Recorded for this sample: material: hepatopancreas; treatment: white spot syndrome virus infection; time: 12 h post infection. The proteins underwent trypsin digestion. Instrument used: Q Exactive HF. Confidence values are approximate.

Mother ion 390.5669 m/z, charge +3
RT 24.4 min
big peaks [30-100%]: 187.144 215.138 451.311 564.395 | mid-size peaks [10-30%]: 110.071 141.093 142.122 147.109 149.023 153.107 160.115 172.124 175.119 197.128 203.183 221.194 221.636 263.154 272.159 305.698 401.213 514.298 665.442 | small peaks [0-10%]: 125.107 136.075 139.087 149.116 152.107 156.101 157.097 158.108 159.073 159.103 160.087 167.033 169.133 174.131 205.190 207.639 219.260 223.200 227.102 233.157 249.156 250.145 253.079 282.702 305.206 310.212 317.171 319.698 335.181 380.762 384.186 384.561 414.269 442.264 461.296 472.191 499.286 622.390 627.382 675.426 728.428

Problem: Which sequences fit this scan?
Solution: [+304.2054]-HTLLPER (prob. 95%)

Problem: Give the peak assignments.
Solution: 110.07 -> imm. H, 401.21 -> y3, 175.12 -> y1, 221.64 -> b1(2+), 514.30 -> y4, 272.16 -> b2(2+), 263.15 -> b2-H2O(2+), 384.19 -> y3-NH3, 627.38 -> y5, 384.56 -> precursor-H2O(3+), 728.43 -> y6, 442.26 -> b1, 319.70 -> b3-H2O(2+), 414.27 -> a1

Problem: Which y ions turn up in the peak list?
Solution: y1, y3, y4, y5 and y6.

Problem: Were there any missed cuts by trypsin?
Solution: No missed sites.

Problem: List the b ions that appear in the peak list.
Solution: b1 and b2.